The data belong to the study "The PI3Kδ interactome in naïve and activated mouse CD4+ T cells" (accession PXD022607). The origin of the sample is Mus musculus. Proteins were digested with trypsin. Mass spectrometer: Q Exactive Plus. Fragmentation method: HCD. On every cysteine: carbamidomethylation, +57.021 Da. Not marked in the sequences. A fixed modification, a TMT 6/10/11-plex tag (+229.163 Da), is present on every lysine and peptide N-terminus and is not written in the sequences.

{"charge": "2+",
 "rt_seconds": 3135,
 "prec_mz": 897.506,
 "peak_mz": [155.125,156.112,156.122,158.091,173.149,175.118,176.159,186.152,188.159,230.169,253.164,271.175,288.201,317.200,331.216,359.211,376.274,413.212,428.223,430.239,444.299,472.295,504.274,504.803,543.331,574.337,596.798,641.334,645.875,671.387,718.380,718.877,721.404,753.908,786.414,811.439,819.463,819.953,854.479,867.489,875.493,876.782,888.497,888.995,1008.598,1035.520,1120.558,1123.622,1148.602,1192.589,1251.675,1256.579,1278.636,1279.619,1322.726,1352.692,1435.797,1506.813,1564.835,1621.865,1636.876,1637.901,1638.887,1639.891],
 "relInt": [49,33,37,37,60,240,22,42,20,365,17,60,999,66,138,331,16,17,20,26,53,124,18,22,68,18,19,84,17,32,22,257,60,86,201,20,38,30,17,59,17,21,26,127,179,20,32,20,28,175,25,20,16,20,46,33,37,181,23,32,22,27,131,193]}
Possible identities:
1. EIAQDFKTDLR (prob. 99%)
Modifications: only the fixed ones | Chemical formula: C74[13C]8H134N18[15N]2O24 | Theoretical neutral mass: 1793.0089 Da | Explained intensity: 66% | Neutral mass: 1792.997 Da | Order taken from the database: F6-K7, T8-D9
Peaks accounted for: y1-17 158.091, y1 175.118, cleaved tag 230.169, y2-17 271.175, y2 288.201, a1 331.216, b1 359.211, a2 444.299, b2 472.295, y4 504.274, y6(2+) 504.803, b3 543.331, internal KTD 574.337, b7(2+) 645.875, b4 671.387, internal DFKT 721.404, b9(2+) 753.908, b5 786.414, prec-18(2+) 888.497, prec-17(2+) 888.995, y6 1008.598, y7 1123.622, y8 1251.675, y9 1322.726, y10 1435.797, b9 1506.813